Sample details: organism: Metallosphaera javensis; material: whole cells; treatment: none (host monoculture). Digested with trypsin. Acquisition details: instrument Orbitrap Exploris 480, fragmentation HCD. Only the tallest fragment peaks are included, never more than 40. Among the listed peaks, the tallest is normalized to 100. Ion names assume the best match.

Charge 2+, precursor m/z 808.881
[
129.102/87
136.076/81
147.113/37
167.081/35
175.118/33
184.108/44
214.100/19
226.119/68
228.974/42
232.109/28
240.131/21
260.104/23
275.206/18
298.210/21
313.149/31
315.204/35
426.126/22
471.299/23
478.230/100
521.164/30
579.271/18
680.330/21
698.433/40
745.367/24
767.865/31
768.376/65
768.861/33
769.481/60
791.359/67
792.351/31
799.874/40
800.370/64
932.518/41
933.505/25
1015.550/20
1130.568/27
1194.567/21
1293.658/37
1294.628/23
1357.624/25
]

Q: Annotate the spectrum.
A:
y1 +K 147.113
y3 +PA 315.204
y4 +R 471.299
y6 +NL 698.433
y7 +A 769.481
y8 +Y 932.518
b2 +QM 260.104
y1-H2O 129.102
y11-CH4SO 1293.658
b4-NH3 521.164
a2 232.109
parent-H2O^2+ 799.874
parent-NH3^2+ 800.370
Y immonium 136.076

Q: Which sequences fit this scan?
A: QMYDM(ox)YANLRPAK
Reliability: 90%
Runners-up: QMYDM(ox)YANIRPAK (confidence 10%)
The I/L forms fit the peaks equally well.

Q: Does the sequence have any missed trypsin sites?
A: None.

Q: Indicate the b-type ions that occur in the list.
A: b2.